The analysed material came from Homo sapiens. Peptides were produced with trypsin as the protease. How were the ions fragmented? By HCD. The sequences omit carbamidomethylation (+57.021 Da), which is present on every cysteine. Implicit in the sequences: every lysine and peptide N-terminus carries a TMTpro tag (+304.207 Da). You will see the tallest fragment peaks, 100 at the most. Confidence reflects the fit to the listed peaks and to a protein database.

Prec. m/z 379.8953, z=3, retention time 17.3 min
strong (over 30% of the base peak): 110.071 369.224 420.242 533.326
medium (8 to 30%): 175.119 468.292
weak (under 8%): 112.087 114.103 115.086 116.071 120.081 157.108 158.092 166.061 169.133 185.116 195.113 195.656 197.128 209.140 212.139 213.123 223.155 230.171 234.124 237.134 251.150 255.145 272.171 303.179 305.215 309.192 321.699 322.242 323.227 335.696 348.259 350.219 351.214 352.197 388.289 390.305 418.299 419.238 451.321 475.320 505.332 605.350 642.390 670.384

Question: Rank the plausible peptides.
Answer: DIHVPPR - high

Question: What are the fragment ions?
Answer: y1 at 175.119, y2 at 272.171, y3 at 369.224, y3^2 at 185.116, y4 at 468.292, y5 at 605.350, y5^2 at 303.179, b1 at 420.242, b2 at 533.326, b3 at 670.384, b3^2 at 335.696, y1-H2O at 157.108, y1-NH3 at 158.092, y2-NH3 at 255.145, y3-H2O at 351.214, y3-NH3 at 352.197, a2 at 505.332, a3 at 642.390, internal-VP-CO at 169.133, internal-PP at 195.113, internal-VP at 197.128, internal-HV-CO at 209.140, internal-IH-CO at 223.155, internal-HV at 237.134, internal-IH at 251.150, internal-IHV at 350.219, imm H at 110.071, imm R-NH3 at 112.087, tag ion at 305.215

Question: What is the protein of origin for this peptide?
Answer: Stomatin-like protein 2, mitochondrial (STOML2, Q9UJZ1), residues 179 to 185.

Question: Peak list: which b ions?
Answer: b1, b2 and b3.

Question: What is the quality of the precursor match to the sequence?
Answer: The calculated m/z comes out at 379.8948, for an error of +1.2 ppm.